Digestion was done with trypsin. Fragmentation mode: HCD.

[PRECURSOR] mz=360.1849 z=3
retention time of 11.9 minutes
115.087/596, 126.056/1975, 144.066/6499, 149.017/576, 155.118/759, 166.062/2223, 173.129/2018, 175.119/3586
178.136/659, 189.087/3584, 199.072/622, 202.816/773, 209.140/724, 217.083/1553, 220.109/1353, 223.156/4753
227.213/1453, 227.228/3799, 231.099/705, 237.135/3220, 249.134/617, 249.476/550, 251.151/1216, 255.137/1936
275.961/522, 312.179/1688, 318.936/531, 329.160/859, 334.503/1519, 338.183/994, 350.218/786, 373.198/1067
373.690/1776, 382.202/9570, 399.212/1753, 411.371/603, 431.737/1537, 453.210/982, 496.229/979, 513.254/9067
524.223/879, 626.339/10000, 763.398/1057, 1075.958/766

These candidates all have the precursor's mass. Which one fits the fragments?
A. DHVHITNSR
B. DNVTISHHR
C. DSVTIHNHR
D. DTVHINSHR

D

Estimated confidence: firm
Labelled peaks:
m/z 175.12: y1
m/z 312.18: y2
m/z 399.21: y3
m/z 513.25: y4
m/z 626.34: y5
m/z 763.40: y6
m/z 382.20: y6²⁺
m/z 255.14: y6³⁺
m/z 431.74: y7²⁺
m/z 217.08: b2
m/z 453.21: b4
m/z 496.23: y4-NH3
m/z 373.20: y6-H2O²⁺
m/z 373.69: y6-NH3²⁺
m/z 199.07: b2-H2O
m/z 189.09: a2
m/z 209.14: internal VH-CO
m/z 223.16: internal HI-CO
m/z 237.14: internal VH
m/z 251.15: internal HI
m/z 338.18: internal TVH
m/z 350.22: internal VHI